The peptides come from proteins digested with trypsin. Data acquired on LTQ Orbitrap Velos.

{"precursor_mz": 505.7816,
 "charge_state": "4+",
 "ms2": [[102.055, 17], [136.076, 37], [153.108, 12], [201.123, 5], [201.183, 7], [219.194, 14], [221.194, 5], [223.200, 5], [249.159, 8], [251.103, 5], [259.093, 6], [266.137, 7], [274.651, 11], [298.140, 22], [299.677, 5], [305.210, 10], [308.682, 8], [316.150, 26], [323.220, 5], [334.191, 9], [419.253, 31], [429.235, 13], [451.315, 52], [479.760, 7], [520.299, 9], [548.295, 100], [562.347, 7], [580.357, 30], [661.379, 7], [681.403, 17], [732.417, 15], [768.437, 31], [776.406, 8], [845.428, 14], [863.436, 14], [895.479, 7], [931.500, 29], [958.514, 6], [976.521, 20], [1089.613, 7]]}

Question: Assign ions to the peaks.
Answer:
451.315 → y1 +K[+304.2054]
580.357 → y2 +E
681.403 → y3 +T
768.437 → y4 +S
931.500 → y5 +Y
419.253 → b1 +[+304.2054]-N
548.295 → b2 +E
661.379 → b3 +I
776.406 → b4 +D
863.436 → b5 +S
976.521 → b6 +L
1089.613 → b7 +I
562.347 → y2-18
845.428 → b5-18
958.514 → b6-18
520.299 → a2
201.123 → internal SL
251.103 → internal YS
298.140 → internal IDS-18
316.150 → internal IDS
429.235 → internal IDSL
102.055 → imm(E)
136.076 → imm(Y)
305.210 → cleaved tag

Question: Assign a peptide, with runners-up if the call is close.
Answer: [+304.2054]-NEIDSLIYSTEK[+304.2054]
Confidence: almost certain

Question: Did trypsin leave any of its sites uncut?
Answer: None.

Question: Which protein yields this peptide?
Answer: Molecular chaperone DnaK (PTTT1_LOCUS3338, A0A8J9T522), residues 216 to 227.

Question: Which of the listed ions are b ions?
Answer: b1, b2, b3, b4, b5, b6 and b7.